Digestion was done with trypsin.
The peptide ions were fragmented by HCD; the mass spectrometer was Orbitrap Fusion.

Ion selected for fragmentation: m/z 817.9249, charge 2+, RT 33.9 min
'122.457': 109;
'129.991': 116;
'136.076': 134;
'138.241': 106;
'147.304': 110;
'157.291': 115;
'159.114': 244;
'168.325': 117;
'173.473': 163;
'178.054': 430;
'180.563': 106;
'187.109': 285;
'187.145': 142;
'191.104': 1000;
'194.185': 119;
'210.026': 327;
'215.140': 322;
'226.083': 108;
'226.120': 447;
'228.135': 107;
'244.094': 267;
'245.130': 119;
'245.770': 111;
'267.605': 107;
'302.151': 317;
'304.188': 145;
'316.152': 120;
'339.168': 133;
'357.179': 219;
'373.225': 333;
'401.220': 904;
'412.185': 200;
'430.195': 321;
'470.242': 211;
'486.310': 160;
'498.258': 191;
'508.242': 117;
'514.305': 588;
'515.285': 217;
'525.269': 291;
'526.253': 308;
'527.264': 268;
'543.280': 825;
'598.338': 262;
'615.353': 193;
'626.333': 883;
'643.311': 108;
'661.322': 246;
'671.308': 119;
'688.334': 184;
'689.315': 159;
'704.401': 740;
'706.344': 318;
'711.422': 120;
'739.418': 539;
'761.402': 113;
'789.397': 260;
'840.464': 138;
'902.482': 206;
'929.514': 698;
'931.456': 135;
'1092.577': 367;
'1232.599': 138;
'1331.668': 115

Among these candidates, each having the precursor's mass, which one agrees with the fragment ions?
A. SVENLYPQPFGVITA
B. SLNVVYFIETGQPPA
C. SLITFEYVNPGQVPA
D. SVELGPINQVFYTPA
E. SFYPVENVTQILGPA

Answer: A
Series b and y, matched ions: 13 for A, 1 for B, 1 for C, 2 for D and 1 for E.

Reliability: 0.99
Labelled peaks:
Imm-Y	136.076
a2	159.114
b2	187.109
y2	191.104
internal-PFG	302.151
y3	304.188
b3	316.152
internal-ENL-18	339.168
internal-ENL	357.179
internal-PFGV	401.220
b4-18	412.185
b4	430.195
internal-PQPF	470.242
internal-PFGVI	514.305
a5	515.285
b5-18	525.269
b5-17	526.253
internal-PQPFG	527.264
b5	543.280
internal-PFGVIT	615.353
internal-PQPFGV	626.333
b6-18	688.334
b6-17	689.315
y7	704.401
b6	706.344
y9	929.514
b8	931.456
y10	1092.577
b11	1232.599
b12	1331.668